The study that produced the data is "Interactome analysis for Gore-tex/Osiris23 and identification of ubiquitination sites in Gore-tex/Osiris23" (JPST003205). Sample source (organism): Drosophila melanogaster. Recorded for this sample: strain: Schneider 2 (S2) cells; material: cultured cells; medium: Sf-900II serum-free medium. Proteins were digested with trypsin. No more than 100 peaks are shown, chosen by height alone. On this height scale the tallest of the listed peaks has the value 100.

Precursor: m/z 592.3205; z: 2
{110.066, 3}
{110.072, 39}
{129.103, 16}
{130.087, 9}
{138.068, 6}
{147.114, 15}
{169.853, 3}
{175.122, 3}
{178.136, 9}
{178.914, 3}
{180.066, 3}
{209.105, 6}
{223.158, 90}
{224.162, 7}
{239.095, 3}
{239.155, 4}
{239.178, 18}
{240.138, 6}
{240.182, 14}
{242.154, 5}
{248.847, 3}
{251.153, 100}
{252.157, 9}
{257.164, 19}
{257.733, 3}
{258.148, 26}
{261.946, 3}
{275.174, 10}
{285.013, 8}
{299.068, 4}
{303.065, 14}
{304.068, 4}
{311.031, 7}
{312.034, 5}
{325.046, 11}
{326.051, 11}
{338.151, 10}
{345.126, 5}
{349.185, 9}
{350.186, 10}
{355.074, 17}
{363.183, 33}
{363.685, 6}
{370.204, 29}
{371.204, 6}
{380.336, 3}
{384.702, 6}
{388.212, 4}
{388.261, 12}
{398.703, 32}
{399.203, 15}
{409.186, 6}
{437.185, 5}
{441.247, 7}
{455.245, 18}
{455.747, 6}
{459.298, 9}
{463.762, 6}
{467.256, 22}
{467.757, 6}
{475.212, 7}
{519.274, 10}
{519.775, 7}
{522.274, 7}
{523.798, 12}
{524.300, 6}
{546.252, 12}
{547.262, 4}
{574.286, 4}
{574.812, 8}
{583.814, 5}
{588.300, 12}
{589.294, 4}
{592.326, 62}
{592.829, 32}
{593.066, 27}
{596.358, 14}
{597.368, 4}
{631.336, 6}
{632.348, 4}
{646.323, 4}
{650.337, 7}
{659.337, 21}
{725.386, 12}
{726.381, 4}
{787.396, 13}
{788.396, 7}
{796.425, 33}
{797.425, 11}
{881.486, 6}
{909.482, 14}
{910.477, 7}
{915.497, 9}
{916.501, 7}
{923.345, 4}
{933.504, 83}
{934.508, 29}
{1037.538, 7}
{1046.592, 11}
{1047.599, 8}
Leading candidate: HLHAEHALQK (very strong)
Modifications: none | Chemical formula: C52H82N18O14 | Calculated monoisotopic mass: 1182.6258 Da | Precursor error: +0.6 ppm | Explained intensity: 69% | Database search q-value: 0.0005 | Protein match: LD29322p (Dmel\CG8507, Q9VH64) | Position in protein: 324-333 | Neutral mass: 1182.626 Da
Peak labels: 147.11: y1, 275.17: y2, 388.26: y3, 459.30: y4, 596.36: y5, 933.50: y8, 467.26: y8++, 1046.59: y9, 523.80: y9++, 251.15: b2, 388.21: b3, 588.30: b5, 363.18: b6++, 398.70: b7++, 909.48: b8, 455.25: b8++, 1037.54: b9, 519.27: b9++, 129.10: y1-H2O, 130.09: y1-NH3, 257.16: y2-H2O, 258.15: y2-NH3, 915.50: y8-H2O, 370.20: b3-H2O, 441.25: b4-H2O, 223.16: a2, 881.49: a8, 583.81: parent-NH3++, 592.33: parent++, 209.11: internal-HA, 242.15: internal-LQ, 338.15: internal-HAE, 409.19: internal-AEHA, 475.21: internal-HAEH, 110.07: immonium H, 224.16: a2 isotope, 252.16: b2 isotope, 363.69: b6++ isotope, 371.20: b3-H2O isotope, 399.20: b7++ isotope, 455.75: b8++ isotope, 467.76: y8++ isotope, 519.78: b9++ isotope, 524.30: y9++ isotope, 592.83: parent++ isotope, 910.48: b8 isotope, 916.50: y8-H2O isotope, 934.51: y8 isotope, 1047.60: y9 isotope